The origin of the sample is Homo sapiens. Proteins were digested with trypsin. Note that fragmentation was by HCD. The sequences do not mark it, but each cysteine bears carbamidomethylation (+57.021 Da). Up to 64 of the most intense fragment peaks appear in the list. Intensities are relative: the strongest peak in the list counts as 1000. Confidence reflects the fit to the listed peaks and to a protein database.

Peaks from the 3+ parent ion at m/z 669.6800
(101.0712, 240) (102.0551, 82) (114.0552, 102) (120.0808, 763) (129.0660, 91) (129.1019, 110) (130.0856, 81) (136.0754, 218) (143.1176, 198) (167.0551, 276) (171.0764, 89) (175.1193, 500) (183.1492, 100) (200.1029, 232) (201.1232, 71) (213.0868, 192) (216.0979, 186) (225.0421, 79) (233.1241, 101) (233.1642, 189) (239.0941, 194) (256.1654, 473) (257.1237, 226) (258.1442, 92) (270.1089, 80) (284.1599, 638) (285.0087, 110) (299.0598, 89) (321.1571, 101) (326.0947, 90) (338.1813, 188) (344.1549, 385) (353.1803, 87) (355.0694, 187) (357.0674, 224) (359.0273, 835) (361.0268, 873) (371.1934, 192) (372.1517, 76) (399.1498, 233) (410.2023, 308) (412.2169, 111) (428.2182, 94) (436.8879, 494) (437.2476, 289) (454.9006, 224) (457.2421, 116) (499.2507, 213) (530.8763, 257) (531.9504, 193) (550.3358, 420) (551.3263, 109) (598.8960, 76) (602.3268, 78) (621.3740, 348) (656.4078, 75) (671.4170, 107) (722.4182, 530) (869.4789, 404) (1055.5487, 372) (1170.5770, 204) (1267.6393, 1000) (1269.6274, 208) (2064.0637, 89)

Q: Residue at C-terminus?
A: R (arginine).

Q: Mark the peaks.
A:
| m/z | ion |
|---|---|
| 175.1193 | y1 +R |
| 338.1813 | y2 +Y |
| 437.2476 | y3 +V |
| 550.3358 | y4 +L |
| 621.3740 | y5 +A |
| 722.4182 | y6 +T |
| 869.4789 | y7 +F |
| 1055.5487 | y9 +GE |
| 1170.5770 | y10 +D |
| 1267.6393 | y11 +P |
| 114.0552 | b1 +(ac)-A |
| 171.0764 | b2 +G |
| 284.1599 | b3 +L |
| 371.1934 | b4 +S |
| 428.2182 | b5 +G |
| 499.2507 | b6 +A |
| 321.1571 | y2-NH3 |
| 353.1803 | b4-H2O |
| 410.2023 | b5-H2O |
| 256.1654 | a3 |
| 129.0660 | int. GA |
| 200.1029 | int. AQ |
| 201.1232 | int. LS |
| 213.0868 | int. PD |
| 216.0979 | int. SGA |
| 257.1237 | int. GAQ |
| 258.1442 | int. GLS |
| 270.1089 | int. PDG |
| 344.1549 | int. SGAQ |
| 399.1498 | int. PDGE |
| 101.0712 | imm. Q |
| 102.0551 | imm. E |
| 120.0808 | imm. F |
| 136.0754 | imm. Y |

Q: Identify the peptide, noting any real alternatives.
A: (ac)-AGLSGAQIPDGEFTALVYR
Probability: 0.99
Close rivals: none in contention

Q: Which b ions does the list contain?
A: b1, b2, b3, b4, b5 and b6.